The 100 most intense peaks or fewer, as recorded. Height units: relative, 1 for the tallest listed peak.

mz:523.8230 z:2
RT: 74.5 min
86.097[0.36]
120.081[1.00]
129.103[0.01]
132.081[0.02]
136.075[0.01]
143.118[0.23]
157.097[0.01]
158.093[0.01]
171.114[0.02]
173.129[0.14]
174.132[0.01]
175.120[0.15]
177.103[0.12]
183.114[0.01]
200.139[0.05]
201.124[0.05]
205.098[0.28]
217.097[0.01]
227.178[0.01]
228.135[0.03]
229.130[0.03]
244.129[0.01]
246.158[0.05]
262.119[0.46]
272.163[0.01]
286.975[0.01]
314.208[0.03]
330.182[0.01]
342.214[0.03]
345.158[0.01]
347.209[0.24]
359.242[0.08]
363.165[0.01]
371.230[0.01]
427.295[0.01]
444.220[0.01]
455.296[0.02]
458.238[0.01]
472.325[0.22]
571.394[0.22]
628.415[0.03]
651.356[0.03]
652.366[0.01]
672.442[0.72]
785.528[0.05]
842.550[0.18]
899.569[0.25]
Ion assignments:
175.120	y1
246.158	y2
359.242	y3
472.325	y4
571.394	y5
672.442	y6
785.528	y7
842.550	y8
899.569	y9
205.098	b2
262.119	b3
158.093	y1-NH3
229.130	y2-NH3
342.214	y3-NH3
455.296	y4-NH3
458.238	b5-H2O
177.103	a2
143.118	internal GL-CO
171.114	internal GL
173.129	internal TV-CO
183.114	internal TV-H2O
201.124	internal TV
227.178	internal IL
228.135	internal GGL
272.163	internal GLT
314.208	internal LTV
371.230	internal GLTV
427.295	internal LTVI
86.097	imm L/I
120.081	imm F
174.132	internal TV-CO 13C
Match: FGGLTVILAR
Estimated probability: 0.50
Close rivals: FGGITVILAR - 0.50
I/L variants: identical fragment masses.

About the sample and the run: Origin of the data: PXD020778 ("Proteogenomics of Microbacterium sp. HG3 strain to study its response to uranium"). The sample was taken from Microbacterium sp. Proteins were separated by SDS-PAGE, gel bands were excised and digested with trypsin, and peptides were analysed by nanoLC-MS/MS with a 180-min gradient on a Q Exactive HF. Recorded for this sample: strain: HG3. Proteins were digested with trypsin. Instrument used: Q Exactive HF.